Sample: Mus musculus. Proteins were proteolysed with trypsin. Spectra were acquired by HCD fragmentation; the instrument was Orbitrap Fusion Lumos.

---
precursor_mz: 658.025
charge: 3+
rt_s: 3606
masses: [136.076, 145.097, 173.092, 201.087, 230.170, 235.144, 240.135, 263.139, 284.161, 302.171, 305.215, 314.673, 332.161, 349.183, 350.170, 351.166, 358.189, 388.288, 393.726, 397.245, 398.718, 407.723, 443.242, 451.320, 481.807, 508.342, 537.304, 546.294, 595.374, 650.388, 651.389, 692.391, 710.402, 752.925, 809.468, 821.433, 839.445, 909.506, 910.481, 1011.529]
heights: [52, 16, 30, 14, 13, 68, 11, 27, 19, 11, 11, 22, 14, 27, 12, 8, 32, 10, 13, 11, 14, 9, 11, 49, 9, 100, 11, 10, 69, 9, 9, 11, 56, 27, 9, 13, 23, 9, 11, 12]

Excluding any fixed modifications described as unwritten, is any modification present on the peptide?
Yes, report a TMTpro tag on K16.

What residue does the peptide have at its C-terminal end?
Lysine, i.e. K.

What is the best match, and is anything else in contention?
{"YVSLTIQGVTAEDSGK(tmtpro)": "99%"}

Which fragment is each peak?
136.08 (imm(Y)), 145.10 (internal TA-CO), 173.09 (internal TA), 201.09 (internal AE), 235.14 (a2), 263.14 (b2), 284.16 (internal SLT-H2O), 302.17 (internal SLT), 305.22 (cleaved tag), 332.16 (b3-H2O), 350.17 (b3), 451.32 (y1), 508.34 (y2), 546.29 (b5-H2O), 595.37 (y3), 692.39 (y4-H2O), 710.40 (y4), 821.43 (y5-H2O), 839.45 (y5), 910.48 (y6), 1011.53 (y7)

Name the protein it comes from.
Myomesin 2 (Myom2, Q14BI5), residues 1400 to 1415.

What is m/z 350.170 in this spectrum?
m/z 350.170 is labelled b3, which refers to the first 3 residues (YVS), charge 1+.

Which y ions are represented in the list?
y1, y2, y3, y4, y5, y6 and y7.

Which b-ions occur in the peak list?
b2 and b3.